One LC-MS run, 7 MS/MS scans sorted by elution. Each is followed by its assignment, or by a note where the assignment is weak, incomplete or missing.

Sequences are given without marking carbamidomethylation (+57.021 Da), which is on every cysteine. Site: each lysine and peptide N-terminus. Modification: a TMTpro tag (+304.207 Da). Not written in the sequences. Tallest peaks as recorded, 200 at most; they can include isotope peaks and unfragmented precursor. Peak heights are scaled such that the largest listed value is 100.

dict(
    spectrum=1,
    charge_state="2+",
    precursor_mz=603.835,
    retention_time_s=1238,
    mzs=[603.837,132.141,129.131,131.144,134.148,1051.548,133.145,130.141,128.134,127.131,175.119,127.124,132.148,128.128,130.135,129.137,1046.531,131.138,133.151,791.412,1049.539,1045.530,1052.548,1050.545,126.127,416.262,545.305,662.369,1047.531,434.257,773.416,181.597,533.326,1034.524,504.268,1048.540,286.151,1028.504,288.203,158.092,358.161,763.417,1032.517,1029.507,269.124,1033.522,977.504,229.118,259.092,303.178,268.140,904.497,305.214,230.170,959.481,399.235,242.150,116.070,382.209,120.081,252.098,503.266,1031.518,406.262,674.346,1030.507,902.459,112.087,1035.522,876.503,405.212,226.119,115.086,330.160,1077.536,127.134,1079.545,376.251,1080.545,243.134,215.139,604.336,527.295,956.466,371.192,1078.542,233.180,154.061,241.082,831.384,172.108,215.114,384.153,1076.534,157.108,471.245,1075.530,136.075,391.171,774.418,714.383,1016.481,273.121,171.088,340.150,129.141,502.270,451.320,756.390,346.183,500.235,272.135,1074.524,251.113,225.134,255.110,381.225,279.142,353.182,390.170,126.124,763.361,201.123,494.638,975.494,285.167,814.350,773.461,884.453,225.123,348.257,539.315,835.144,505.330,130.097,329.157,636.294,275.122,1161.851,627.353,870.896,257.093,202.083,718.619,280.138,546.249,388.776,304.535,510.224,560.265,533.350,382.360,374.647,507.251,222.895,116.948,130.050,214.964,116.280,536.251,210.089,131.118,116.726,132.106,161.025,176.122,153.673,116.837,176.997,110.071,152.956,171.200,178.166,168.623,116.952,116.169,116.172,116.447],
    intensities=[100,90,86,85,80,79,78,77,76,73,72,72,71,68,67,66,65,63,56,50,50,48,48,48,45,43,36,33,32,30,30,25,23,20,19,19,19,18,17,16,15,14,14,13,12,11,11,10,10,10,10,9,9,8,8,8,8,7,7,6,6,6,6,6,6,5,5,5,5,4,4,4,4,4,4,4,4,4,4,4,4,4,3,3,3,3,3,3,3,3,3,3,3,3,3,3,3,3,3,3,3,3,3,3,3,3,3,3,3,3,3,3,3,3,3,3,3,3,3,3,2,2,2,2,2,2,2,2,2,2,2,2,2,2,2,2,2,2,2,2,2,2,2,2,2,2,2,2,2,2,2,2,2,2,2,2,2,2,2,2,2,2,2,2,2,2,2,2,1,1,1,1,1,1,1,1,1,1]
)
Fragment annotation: y1 +R 175.119 | y2 +Q 303.178 | y3 +L 416.262 | y4 +E 545.305 | y5 +E 674.346 | y6 +V 773.416 | b1 +E 434.257 | b2 +V 533.326 | b3 +E 662.369 | b4 +E 791.412 | b5 +L 904.497 | y1-H2O 157.108 | y1-NH3 158.092 | y2-H2O 285.167 | y2-NH3 286.151 | y3-NH3 399.235 | y4-H2O 527.295 | y6-NH3 756.390 | a1 406.262 | a2 505.330 | a4 763.417 | a5 876.503 | parent++ 603.837 | int VEE-H2O 340.150 | int ELQ-H2O 353.182 | int VEE 358.161 | int ELQ 371.192 | int VEEL 471.245 | int EELQ 500.235 | imm. R-NH3 112.087 | cleaved tag 305.214 | tag reporter 126.124 | tag reporter 126.127 | tag reporter 127.124 | tag reporter 127.131 | tag reporter 127.134 | tag reporter 128.128 | tag reporter 128.134 | tag reporter 129.131 | tag reporter 129.137 | tag reporter 129.141 | tag reporter 130.135 | tag reporter 130.141 | tag reporter 131.138 | tag reporter 131.144 | tag reporter 132.141 | tag reporter 132.148 | tag reporter 133.145 | tag reporter 133.151 | tag reporter 134.148 | y1 isotope 176.122 | parent++ isotope 604.336 | y6 isotope 774.418
Putative peptide: EVEELQR
Confidence: good

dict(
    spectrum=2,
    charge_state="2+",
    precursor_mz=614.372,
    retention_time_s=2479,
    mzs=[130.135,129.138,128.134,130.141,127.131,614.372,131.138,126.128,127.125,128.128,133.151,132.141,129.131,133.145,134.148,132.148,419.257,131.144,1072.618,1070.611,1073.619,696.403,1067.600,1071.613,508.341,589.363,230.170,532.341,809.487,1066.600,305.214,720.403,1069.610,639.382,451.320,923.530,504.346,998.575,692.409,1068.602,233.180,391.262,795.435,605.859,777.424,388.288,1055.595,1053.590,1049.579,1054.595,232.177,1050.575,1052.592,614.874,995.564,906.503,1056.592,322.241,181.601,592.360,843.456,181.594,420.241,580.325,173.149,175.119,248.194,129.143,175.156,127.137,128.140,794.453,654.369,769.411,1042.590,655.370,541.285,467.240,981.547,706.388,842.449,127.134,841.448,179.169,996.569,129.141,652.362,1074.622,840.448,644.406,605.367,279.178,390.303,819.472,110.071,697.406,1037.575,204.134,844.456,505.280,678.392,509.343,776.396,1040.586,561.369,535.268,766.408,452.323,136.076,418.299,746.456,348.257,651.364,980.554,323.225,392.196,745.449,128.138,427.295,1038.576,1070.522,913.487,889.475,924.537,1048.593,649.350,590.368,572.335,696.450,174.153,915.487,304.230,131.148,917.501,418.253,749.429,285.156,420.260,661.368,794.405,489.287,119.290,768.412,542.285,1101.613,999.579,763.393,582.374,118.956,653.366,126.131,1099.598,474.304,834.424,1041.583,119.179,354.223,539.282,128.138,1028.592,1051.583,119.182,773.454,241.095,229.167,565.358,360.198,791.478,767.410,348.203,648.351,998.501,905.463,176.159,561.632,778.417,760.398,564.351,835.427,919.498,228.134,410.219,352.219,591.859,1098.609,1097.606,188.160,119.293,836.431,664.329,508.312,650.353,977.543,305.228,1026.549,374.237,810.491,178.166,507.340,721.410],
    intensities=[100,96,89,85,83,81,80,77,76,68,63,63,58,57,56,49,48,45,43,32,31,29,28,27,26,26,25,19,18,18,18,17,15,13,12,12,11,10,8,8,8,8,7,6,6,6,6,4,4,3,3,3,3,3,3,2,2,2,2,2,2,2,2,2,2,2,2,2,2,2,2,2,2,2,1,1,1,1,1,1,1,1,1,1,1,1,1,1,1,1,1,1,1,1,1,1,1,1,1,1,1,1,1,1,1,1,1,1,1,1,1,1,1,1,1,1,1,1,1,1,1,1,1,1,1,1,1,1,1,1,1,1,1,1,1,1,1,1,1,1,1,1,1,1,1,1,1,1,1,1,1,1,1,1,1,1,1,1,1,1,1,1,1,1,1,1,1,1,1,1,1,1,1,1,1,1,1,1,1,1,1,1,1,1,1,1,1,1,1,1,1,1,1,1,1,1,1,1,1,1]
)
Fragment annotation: no ion series assigned
Putative peptide: not identified

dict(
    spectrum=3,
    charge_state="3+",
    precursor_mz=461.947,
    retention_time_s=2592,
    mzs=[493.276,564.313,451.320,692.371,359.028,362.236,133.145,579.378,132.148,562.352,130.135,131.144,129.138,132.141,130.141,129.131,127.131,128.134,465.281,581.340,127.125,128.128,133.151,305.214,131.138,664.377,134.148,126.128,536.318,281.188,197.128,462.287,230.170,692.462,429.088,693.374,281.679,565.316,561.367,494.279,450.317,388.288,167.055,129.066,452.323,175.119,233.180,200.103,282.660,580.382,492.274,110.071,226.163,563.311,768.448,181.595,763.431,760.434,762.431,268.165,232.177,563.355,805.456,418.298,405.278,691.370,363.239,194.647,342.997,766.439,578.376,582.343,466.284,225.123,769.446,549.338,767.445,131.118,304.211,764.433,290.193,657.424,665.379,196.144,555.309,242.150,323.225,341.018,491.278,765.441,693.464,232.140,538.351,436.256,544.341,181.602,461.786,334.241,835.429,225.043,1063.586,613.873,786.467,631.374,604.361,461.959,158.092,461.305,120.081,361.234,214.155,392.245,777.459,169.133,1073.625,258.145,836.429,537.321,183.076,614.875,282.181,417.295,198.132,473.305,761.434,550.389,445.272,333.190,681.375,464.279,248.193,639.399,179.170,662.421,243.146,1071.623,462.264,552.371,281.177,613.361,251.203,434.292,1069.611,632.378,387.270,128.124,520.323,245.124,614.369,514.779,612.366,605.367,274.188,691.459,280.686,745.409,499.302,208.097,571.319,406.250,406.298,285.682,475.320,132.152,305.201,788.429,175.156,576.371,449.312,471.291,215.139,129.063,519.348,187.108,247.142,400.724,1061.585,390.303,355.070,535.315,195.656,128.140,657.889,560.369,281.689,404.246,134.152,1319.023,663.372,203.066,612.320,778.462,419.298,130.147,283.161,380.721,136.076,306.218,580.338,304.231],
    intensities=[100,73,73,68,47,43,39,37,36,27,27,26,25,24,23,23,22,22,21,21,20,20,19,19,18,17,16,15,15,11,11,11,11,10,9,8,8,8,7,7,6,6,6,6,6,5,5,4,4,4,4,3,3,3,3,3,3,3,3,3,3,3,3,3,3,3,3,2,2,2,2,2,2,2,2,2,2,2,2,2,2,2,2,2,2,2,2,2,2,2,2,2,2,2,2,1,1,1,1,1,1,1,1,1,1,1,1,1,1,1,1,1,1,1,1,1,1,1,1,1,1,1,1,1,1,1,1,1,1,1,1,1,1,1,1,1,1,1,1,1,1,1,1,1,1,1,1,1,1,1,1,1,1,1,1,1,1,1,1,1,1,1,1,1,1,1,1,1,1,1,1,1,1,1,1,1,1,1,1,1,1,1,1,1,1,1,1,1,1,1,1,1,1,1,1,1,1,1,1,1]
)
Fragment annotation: y1 +K 451.320 | y1++ 226.163 | y2 +Q 579.378 | y2++ 290.193 | y3 +I 692.462 | b1 +G 362.236 | b2 +M 493.276 | b3 +A 564.313 | b4 +Q 692.371 | b5 +I 805.456 | y1-NH3 434.292 | y2-H2O 561.367 | y2-NH3 562.352 | y2-NH3++ 281.679 | b5-NH3 788.429 | a1 334.241 | a2 465.281 | a3 536.318 | a4 664.377 | a5 777.459 | int AQ 200.103 | int QI-CO 214.155 | int QI 242.150 | cleaved tag 305.214 | tag reporter 126.128 | tag reporter 127.125 | tag reporter 127.131 | tag reporter 128.124 | tag reporter 128.128 | tag reporter 128.134 | tag reporter 128.140 | tag reporter 129.131 | tag reporter 129.138 | tag reporter 130.135 | tag reporter 130.141 | tag reporter 130.147 | tag reporter 131.138 | tag reporter 131.144 | tag reporter 132.141 | tag reporter 132.148 | tag reporter 132.152 | tag reporter 133.145 | tag reporter 133.151 | tag reporter 134.148 | tag reporter 134.152 | y2-NH3++ isotope 282.181 | cleaved tag isotope 306.218 | b1 isotope 363.239 | y1 isotope 452.323 | a2 isotope 466.284 | b2 isotope 494.279 | a3 isotope 537.321 | y2-NH3 isotope 563.355 | b3 isotope 565.316 | y2 isotope 580.382 | a4 isotope 665.379 | b4 isotope 693.374 | y3 isotope 693.464 | a5 isotope 778.462
Putative peptide: GMAQIQK
Confidence: good

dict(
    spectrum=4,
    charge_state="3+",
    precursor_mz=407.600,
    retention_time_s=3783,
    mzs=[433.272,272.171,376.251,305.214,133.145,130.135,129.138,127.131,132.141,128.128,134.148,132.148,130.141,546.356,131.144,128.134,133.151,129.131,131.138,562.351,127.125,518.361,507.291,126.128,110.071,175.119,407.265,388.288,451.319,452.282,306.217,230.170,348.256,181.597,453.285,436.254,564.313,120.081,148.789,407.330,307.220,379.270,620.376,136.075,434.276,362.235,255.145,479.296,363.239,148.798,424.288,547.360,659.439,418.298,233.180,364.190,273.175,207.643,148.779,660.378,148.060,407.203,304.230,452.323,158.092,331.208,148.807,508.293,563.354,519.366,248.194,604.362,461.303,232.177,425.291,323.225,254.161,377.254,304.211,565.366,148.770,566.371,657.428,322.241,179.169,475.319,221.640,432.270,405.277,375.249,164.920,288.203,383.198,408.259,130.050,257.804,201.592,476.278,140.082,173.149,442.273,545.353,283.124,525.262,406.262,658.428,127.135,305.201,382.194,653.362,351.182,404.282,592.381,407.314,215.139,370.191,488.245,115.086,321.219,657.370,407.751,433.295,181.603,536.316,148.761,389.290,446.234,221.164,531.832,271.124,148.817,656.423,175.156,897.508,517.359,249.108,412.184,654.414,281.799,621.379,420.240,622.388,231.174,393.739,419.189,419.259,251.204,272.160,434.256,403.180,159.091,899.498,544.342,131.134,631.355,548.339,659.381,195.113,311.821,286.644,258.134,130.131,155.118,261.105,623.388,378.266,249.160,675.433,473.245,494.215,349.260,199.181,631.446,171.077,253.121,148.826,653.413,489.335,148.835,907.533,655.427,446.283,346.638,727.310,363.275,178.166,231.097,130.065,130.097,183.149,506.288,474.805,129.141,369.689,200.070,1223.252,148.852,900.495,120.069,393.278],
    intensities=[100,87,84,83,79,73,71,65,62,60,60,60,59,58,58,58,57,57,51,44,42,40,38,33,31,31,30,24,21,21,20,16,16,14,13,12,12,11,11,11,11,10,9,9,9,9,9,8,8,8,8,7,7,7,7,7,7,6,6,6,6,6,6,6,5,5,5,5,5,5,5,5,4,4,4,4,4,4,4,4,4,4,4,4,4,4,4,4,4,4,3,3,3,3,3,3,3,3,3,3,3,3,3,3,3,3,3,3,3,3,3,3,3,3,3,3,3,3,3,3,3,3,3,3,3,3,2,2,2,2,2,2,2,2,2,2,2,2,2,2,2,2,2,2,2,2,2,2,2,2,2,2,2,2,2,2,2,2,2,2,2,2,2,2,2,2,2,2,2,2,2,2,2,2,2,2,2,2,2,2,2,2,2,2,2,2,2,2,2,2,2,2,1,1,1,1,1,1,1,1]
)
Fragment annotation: no ion series assigned
Putative peptide: none found

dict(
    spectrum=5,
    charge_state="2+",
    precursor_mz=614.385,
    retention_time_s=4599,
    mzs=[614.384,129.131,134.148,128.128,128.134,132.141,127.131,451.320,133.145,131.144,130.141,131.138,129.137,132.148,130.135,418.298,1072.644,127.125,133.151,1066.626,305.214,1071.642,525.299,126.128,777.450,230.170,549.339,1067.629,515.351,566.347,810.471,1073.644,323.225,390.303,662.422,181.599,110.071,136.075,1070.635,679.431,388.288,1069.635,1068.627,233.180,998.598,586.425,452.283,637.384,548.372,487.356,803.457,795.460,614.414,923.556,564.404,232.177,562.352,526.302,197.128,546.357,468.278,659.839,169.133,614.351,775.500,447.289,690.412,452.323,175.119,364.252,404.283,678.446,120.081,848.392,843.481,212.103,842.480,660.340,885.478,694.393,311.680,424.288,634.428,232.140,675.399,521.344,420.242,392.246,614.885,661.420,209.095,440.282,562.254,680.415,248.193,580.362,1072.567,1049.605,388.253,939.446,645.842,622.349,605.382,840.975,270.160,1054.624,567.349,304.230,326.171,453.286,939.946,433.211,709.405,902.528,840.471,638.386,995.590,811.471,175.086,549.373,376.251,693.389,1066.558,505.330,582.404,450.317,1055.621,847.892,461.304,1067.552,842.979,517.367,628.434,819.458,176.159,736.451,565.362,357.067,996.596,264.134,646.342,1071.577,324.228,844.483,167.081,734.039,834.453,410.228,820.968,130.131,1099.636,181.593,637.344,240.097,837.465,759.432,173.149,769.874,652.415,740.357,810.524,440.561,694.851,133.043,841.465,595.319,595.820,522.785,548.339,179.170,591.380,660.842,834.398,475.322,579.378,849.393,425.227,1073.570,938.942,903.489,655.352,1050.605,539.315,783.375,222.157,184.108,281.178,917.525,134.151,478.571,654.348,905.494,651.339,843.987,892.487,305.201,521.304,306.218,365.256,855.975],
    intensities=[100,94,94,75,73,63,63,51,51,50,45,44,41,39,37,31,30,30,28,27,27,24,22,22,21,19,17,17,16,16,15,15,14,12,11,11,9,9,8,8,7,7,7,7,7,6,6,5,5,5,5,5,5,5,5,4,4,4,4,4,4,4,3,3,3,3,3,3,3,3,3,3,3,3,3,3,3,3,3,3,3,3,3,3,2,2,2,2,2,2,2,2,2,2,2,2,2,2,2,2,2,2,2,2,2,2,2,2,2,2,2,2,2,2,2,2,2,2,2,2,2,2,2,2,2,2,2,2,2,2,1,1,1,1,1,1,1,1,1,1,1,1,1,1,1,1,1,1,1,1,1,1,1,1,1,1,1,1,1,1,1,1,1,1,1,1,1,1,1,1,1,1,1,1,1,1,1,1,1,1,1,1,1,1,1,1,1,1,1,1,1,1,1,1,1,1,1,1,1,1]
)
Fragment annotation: no ion series assigned
Putative peptide: no confident match

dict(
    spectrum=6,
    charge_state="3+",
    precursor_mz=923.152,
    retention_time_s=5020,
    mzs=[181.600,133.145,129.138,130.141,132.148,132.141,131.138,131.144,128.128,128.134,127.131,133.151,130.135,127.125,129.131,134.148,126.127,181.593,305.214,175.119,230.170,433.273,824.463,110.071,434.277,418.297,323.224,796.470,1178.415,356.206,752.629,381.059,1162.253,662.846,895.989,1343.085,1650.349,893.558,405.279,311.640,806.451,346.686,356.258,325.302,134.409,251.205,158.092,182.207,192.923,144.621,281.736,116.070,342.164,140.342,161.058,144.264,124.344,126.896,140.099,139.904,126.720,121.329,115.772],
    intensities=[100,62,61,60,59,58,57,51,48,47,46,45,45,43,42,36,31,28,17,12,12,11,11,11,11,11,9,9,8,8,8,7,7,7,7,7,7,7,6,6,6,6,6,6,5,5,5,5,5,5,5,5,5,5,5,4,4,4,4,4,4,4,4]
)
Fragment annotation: no ion series assigned
Putative peptide: none found

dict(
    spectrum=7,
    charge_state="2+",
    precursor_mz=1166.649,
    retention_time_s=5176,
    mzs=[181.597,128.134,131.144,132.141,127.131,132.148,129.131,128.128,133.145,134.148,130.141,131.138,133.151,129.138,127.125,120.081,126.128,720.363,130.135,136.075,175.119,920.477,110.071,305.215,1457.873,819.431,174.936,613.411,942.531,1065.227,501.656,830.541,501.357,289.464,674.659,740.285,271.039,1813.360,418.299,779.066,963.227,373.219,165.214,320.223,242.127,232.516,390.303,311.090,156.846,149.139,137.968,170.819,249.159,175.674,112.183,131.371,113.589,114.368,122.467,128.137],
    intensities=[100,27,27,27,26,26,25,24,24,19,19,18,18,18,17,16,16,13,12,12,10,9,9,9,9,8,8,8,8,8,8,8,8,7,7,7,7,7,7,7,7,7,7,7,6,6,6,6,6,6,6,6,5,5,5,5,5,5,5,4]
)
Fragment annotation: no ion series assigned
Putative peptide: no reliable match

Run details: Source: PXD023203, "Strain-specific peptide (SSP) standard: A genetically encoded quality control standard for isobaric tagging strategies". Derived from Mus musculus. A TMTpro 16-plex reference sample built from liver proteomes of eight genetically divergent mouse strains serves as a standard to measure reporter-ion interference, using peptides carrying strain-specific missense variants. The same mixed standard was injected in triplicate with three acquisition methods (high-resolution MS2, SPS-MS3, real-time-search MS3), each with and without FAIMS ion mobility. Mouse liver proteins digested with trypsin, peptides labelled with TMTpro 16-plex, pooled 1:1 across channels, C18 SPE; Orbitrap Eclipse LC-MS with hrMS2, SPS-MS3 or RTS-MS3 acquisition, with or without FAIMS. Sample details: material: liver; mixed channels: liver from 8 mouse strains (129S1/SvImJ, A/J, C57BL/6J, CAST/EiJ, NOD/ShiLtJ, NZO/HlLtJ, PWK/PhJ, WSB/EiJ). The proteins underwent trypsin digestion. MS instrument: Orbitrap Eclipse | fragmentation: HCD.